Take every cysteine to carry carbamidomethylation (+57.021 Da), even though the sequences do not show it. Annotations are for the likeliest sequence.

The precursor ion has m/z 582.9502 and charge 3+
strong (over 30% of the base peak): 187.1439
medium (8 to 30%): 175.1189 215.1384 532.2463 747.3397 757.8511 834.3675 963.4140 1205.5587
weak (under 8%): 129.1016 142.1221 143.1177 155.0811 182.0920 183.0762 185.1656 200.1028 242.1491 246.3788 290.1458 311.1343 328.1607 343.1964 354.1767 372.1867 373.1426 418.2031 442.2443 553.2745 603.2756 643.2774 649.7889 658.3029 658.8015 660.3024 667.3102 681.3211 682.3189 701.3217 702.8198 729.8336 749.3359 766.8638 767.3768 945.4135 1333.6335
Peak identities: y_1 (175.1189) | a_2 (187.1439) | int. QA (200.1028) | b_2 (215.1384) | int. IQ (242.1491) | y_2 (290.1458) | int. QAQ (328.1607) | b_3 (343.1964) | int. K[GG]E-18 (354.1767) | int. K[GG]E (372.1867) | y_3 (418.2031) | y_4 (532.2463) | y_9^2+ (603.2756) | y_5-17 (643.2774) | y_10-18^2+ (658.3029) | y_10-17^2+ (658.8015) | y_5 (660.3024) | y_10^2+ (667.3102) | y_11^2+ (702.8198) | y_6 (747.3397) | y_12-18^2+ (757.8511) | y_12^2+ (766.8638) | y_7 (834.3675) | y_8-18 (945.4135) | y_8 (963.4140) | y_9 (1205.5587) | y_10 (1333.6335)
Call: TIQAQK[GG]ESSQNQDR
Assignment confidence: 99%
PTMs: a diglycine remnant of ubiquitin on K6; Elemental formula: C68H115N25O29; Calculated mass: 1745.8293 Da; Explained intensity: 87%; Backbone bonds with an ion: 12 of 13; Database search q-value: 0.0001

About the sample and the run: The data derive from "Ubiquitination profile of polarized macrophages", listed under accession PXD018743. The sample under study is from Mus musculus. Experimental condition: material: macrophages; treatment: lipopolysaccharide; extract: K-ε-GG ubiquitin remnant peptide enrichment. Digestion: trypsin. The mass spectrometer used was Q Exactive, with HCD as the fragmentation method.